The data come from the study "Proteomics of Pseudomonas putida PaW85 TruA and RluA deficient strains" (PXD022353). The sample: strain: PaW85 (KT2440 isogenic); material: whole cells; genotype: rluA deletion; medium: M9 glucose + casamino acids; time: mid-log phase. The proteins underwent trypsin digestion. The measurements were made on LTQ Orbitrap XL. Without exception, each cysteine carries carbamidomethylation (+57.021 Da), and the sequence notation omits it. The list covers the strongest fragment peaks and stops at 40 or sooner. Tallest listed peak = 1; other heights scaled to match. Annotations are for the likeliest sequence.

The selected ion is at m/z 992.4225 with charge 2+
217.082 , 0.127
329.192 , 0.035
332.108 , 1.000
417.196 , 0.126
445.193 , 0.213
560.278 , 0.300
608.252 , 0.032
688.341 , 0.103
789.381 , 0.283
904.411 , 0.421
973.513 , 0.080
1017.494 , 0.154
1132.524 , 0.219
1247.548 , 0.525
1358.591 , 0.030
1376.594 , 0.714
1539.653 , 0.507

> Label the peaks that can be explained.
217.082  b2
329.192  y3
332.108  b3
417.196  a4
445.193  b4
560.278  y6
608.252  b5
688.341  y7
789.381  y8
904.411  y9
1017.494  y10
1132.524  y11
1247.548  y12
1358.591  y13-H2O
1376.594  y13
1539.653  y14

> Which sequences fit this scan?
SEDLYEDDLDTQGSSGPR
Estimated confidence: almost certain, 99%

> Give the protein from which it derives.
Ribonuclease T (rnt, A5VZH7), residues 2 to 19.